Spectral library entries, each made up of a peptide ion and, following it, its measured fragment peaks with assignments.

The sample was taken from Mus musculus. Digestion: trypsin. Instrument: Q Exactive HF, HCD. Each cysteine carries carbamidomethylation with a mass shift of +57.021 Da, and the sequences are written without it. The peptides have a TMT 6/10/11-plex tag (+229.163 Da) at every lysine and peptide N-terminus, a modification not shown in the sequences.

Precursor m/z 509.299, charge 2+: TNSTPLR
peak 120.081 3 | peak 136.076 8 | peak 152.952 10 | peak 157.109 3 "y(1)-H2O" |
peak 158.092 23 "y(1)-NH3" | peak 173.129 6 | peak 173.150 6 | peak 175.119 78 "y(1)" |
peak 175.157 8 | peak 183.149 12 | peak 186.153 3 | peak 188.160 13 |
peak 201.098 3 | peak 201.124 5 | peak 211.145 6 | peak 213.808 26 |
peak 213.814 3 | peak 227.103 7 | peak 230.171 97 "cleaved tag" | peak 230.177 8 |
peak 232.141 7 | peak 246.156 8 | peak 246.165 6 | peak 248.181 100 |
peak 248.187 10 | peak 248.940 6 | peak 254.150 6 | peak 254.161 3 |
peak 255.145 8 | peak 271.177 8 "y(2)-NH3" | peak 287.192 6 | peak 288.203 6 "y(2)" |
peak 301.421 4 | peak 301.431 7 | peak 303.223 3 "a(1)" | peak 312.178 4 |
peak 326.171 7 | peak 330.234 3 | peak 331.218 16 "b(1)" | peak 345.197 4 |
peak 350.194 3 | peak 359.213 3 | peak 368.230 24 "y(3)-NH3" | peak 376.276 9 |
peak 385.256 5 "y(3)" | peak 395.215 7 | peak 400.276 3 | peak 416.235 3 |
peak 445.261 8 "b(2)" | peak 459.277 6 | peak 467.839 10 | peak 487.271 8 |
peak 514.282 6 "b(3)-H2O" | peak 517.319 3 | peak 530.350 9 | peak 531.354 10 |
peak 532.294 11 "b(3)" | peak 589.315 7 | peak 605.346 8 "a(4)" | peak 615.330 3 "b(4)-H2O" |
peak 633.341 22 "b(4)" | peak 719.351 5 | peak 859.459 12 | peak 861.460 5
Reliability: high

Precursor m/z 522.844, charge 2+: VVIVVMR
peak 120.081 7 | peak 125.817 4 | peak 155.282 4 | peak 158.093 26 "y(1)-NH3" |
peak 164.169 4 | peak 168.989 4 | peak 174.070 4 | peak 174.124 4 |
peak 175.119 80 "y(1)" | peak 176.160 5 | peak 178.285 4 | peak 183.066 3 |
peak 185.165 4 "int. VI-CO" | peak 198.209 4 | peak 199.144 9 "int. VV" | peak 203.116 4 |
peak 203.122 6 | peak 213.160 22 "int. VI" | peak 230.171 100 "cleaved tag" | peak 230.177 14 |
peak 248.181 30 | peak 263.906 17 | peak 273.192 4 | peak 281.916 6 |
peak 289.132 29 "y(2)-NH3" | peak 301.244 39 "a(1)" | peak 301.425 76 | peak 306.160 9 "y(2)" |
peak 312.228 25 "int. VIV" | peak 323.909 15 | peak 326.063 5 | peak 329.238 60 "b(1)" |
peak 331.202 4 | peak 368.819 4 | peak 369.784 7 | peak 372.884 5 |
peak 386.275 5 | peak 388.202 5 "y(3)-NH3" | peak 405.228 6 "y(3)" | peak 428.307 58 "b(2)" |
peak 442.086 4 | peak 458.974 4 | peak 463.758 4 | peak 504.294 6 "y(4)" |
peak 541.391 100 "b(3)" | peak 566.752 5 | peak 617.381 9 "y(5)" | peak 640.460 62 "b(4)" |
peak 716.448 23 "y(6)" | peak 728.714 12 | peak 728.753 15 | peak 739.529 17 "b(5)" |
peak 815.515 5 | peak 886.556 27 | peak 887.556 31 | peak 889.563 26
Reliability: fairly high
Other possibilities: VVLVVMR, very low

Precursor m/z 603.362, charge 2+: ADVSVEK
peak 134.993 3 | peak 158.093 2 | peak 166.966 1 | peak 173.150 8 |
peak 175.119 4 | peak 175.156 3 | peak 176.160 5 | peak 186.153 8 |
peak 187.108 4 "int. VS" | peak 188.160 12 | peak 188.166 2 | peak 213.567 9 |
peak 221.160 1 | peak 222.157 2 | peak 229.167 2 | peak 230.165 1 |
peak 230.170 100 "cleaved tag" | peak 230.176 9 | peak 248.181 29 | peak 248.187 3 |
peak 273.212 13 "a(1)" | peak 284.124 1 "int. DVS-H2O" | peak 301.207 19 "b(1)" | peak 301.429 3 |
peak 302.135 1 "int. DVS" | peak 318.234 3 | peak 319.218 2 | peak 329.182 2 |
peak 332.192 2 | peak 333.189 3 | peak 344.249 6 | peak 376.275 31 "y(1)" |
peak 382.167 2 | peak 398.162 2 | peak 400.276 3 | peak 416.234 80 "b(2)" |
peak 487.308 8 "a(3)" | peak 489.360 3 | peak 505.318 17 "y(2)" | peak 514.765 4 |
peak 515.303 17 "b(3)" | peak 572.325 2 | peak 574.340 4 | peak 584.325 6 "b(4)-H2O" |
peak 655.399 2 | peak 673.409 10 "y(4)-H2O" | peak 683.394 4 "b(5)-H2O" | peak 691.419 22 "y(4)" |
peak 701.404 12 "b(5)" | peak 717.260 4 | peak 790.488 13 "y(5)" | peak 802.452 3 "a(6)" |
peak 830.445 11 "b(6)" | peak 848.457 7 | peak 905.514 7 "y(6)" | peak 976.554 6 |
peak 1030.572 2 | peak 1033.575 2 | peak 1047.591 12 | peak 1048.590 18 |
peak 1050.598 13 | peak 1051.597 13
Reliability: high

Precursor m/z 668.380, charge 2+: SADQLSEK
peak 136.076 5 | peak 173.150 8 | peak 175.119 2 | peak 175.157 4 |
peak 176.160 5 | peak 186.153 6 | peak 188.160 8 | peak 195.077 15 |
peak 202.082 2 | peak 212.103 2 | peak 214.118 11 | peak 214.124 8 |
peak 228.134 2 | peak 230.114 29 | peak 230.164 2 | peak 230.171 100 "cleaved tag" |
peak 230.177 13 | peak 244.093 2 | peak 248.181 30 | peak 248.187 3 |
peak 273.212 3 | peak 289.207 9 "a(1)" | peak 301.207 5 | peak 301.422 4 |
peak 317.202 12 "b(1)" | peak 350.195 6 | peak 360.244 5 "a(2)" | peak 376.275 42 "y(1)" |
peak 388.239 6 "b(2)" | peak 431.282 4 | peak 447.313 4 | peak 487.308 8 "y(2)-H2O" |
peak 503.267 43 "b(3)" | peak 504.335 10 | peak 505.318 5 "y(2)" | peak 515.304 9 |
peak 574.376 4 | peak 592.352 14 "y(3)" | peak 601.842 4 | peak 603.330 7 "a(4)" |
peak 616.351 2 | peak 617.418 5 | peak 631.326 20 "b(4)" | peak 637.362 8 |
peak 644.346 4 | peak 704.450 5 | peak 705.430 3 "y(4)" | peak 705.455 5 |
peak 716.415 4 "a(5)" | peak 744.410 7 "b(5)" | peak 792.485 6 | peak 813.432 2 "b(6)-H2O" |
peak 816.466 4 "y(5)-NH3" | peak 831.441 6 "b(6)" | peak 833.494 12 "y(5)" | peak 978.493 2 |
peak 993.558 4 | peak 1106.584 2 | peak 1106.647 2 | peak 1163.620 3 |
peak 1177.627 5 | peak 1178.619 9 | peak 1180.632 7 | peak 1181.635 11
Reliability: high